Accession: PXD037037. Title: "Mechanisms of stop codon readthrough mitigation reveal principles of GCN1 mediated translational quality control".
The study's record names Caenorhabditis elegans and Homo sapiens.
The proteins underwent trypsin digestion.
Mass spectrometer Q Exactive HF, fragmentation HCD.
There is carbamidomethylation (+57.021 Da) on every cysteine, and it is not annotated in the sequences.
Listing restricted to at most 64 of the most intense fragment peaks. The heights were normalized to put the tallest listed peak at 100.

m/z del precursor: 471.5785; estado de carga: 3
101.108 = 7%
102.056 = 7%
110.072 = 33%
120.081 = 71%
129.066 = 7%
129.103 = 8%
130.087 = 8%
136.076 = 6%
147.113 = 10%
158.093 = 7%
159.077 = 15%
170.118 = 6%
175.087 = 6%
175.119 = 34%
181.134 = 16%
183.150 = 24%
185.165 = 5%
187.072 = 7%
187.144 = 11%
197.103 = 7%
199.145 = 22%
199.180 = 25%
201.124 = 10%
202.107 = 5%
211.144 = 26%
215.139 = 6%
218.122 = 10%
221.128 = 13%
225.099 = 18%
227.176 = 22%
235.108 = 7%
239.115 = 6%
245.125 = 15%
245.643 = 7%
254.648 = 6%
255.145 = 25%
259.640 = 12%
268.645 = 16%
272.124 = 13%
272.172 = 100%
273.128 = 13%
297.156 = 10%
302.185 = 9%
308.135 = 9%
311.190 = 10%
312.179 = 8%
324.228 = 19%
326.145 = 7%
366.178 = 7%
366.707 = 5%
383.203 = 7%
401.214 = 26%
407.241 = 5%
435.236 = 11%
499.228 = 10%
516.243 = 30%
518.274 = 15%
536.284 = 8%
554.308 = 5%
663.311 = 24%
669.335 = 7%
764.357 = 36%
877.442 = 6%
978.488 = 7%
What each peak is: {"764.357": "b(7)", "175.119": "y(1)", "663.311": "b(6)", "268.645": "y(4) 2+", "518.274": "y(4)-H2O", "259.640": "y(4)-H2O 2+", "435.236": "y(3)", "218.122": "y(3) 2+", "536.284": "y(4)", "158.093": "y(1)-NH3", "978.488": "b(9)", "877.442": "b(8)", "366.707": "y(6)-H2O 2+"}
Candidates:
1) VSLDM(ox)TTLTIM(ox)R (80%)
2) another sequence or form (20%)
Observed mass: 1411.714 Da